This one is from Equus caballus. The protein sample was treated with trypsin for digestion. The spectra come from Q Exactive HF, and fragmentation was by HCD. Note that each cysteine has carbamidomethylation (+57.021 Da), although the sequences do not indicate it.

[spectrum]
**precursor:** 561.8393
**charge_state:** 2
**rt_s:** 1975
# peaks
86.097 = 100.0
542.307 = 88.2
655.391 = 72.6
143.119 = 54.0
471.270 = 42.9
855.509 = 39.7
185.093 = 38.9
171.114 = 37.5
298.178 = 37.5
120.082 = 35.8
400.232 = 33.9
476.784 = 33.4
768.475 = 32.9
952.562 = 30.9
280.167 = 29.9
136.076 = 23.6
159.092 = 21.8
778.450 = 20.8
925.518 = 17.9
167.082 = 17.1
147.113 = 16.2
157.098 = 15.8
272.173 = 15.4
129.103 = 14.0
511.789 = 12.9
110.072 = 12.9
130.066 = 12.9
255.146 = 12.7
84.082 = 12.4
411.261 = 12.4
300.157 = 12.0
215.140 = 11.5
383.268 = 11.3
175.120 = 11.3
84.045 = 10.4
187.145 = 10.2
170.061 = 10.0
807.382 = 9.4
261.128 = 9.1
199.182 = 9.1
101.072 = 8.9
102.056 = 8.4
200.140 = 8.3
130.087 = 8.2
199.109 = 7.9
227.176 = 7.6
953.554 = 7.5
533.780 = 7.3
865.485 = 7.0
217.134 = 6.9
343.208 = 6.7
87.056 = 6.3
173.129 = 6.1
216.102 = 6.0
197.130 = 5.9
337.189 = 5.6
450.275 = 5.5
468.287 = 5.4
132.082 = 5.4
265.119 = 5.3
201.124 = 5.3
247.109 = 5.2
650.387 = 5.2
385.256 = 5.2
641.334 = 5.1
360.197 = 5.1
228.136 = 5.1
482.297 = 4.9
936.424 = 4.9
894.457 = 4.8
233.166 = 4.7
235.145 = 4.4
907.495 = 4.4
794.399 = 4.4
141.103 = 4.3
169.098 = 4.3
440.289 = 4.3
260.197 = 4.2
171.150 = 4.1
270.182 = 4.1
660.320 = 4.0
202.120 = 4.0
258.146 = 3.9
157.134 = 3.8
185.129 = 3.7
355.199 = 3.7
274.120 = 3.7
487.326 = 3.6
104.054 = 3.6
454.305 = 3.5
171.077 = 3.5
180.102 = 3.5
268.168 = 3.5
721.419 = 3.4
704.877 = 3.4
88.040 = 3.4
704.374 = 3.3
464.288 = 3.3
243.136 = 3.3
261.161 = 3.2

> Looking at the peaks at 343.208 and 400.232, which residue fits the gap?
It works out to 57.024, which fits glycine (G) (residue mass 57.021).

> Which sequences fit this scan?
GLPSLLAAGAPR
Match confidence: 0.99
Runners-up: none

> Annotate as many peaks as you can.
86.10 [immonium L/I]; 141.10 [int. AP-CO]; 143.12 [a2+]; 157.10 [int. PS-CO]; 157.13 [int. LA-CO]; 167.08 [int. PS-H2O]; 169.10 [int. AP]; 171.11 [b2+]; 173.13 [int. SL-CO]; 175.12 [y1+]; 185.09 [int. PS]; 185.13 [int. LA]; 199.18 [int. LL-CO]; 201.12 [int. SL]; 227.18 [int. LL]; 255.15 [y2-NH3+]; 268.17 [b3+]; 272.17 [y2+]; 280.17 [int. LPS-H2O]; 298.18 [int. LPS]; 337.19 [b4-H2O+]; 343.21 [y3+]; 355.20 [b4+]; 400.23 [y4+]; 411.26 [int. LPSL]; 440.29 [a5+]; 450.28 [b5-H2O+]; 468.29 [b5+]; 471.27 [y5+]; 476.78 [y10++]; 482.30 [int. PSLLA]; 542.31 [y6+]; 655.39 [y7+]; 768.48 [y8+]; 855.51 [y9+]; 952.56 [y10+]
Probably mixed in: WEFCDIPR [z=2] - 385.26 [y3+]; 660.32 [y5+]; 807.38 [y6+]; 936.42 [y7+]